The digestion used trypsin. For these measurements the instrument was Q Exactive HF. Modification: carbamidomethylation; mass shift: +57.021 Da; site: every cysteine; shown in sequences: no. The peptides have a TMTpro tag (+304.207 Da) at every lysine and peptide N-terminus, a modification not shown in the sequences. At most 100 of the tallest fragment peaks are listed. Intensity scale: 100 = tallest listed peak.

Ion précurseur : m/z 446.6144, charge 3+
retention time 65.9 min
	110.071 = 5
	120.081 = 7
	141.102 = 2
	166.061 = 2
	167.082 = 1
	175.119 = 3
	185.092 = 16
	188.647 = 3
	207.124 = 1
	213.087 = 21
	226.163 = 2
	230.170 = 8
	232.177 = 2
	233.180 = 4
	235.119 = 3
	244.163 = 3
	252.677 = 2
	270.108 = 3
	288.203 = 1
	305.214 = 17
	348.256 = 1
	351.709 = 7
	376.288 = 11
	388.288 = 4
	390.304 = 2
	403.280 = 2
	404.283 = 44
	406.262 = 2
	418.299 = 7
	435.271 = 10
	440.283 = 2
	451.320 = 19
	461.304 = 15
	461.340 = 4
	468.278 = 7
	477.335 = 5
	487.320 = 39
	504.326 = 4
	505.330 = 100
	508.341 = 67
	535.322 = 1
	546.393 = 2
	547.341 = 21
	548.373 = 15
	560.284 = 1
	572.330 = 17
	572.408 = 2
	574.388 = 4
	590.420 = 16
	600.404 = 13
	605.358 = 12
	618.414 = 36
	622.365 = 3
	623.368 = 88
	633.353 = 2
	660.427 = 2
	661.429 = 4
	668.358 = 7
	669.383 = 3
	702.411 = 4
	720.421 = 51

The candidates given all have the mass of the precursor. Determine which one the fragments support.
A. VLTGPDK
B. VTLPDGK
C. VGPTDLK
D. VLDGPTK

Final answer: B, VTLPDGK.

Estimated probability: 95%
Assigned peaks: 505.330 b2, 623.368 y3, 508.341 y2, 720.421 y4, 404.283 b1, 487.320 b2-H2O, 618.414 b3, 213.087 PD internal, 451.320 y1, 305.214 tag ion, 590.420 a3, 185.092 PD-CO internal, 600.404 b3-H2O, 605.358 y3-H2O, 376.288 a1, 351.709 y4-H2O 2+, 477.335 a2, 702.411 y4-H2O, 270.108 PDG internal, 226.163 y1 2+
Likely co-fragmented peptide: TFDPHFLR (3+, m/z 446.25): 175.119 y1, 288.203 y2, 435.271 y3, 572.330 y4, 668.358 b3, 669.383 y5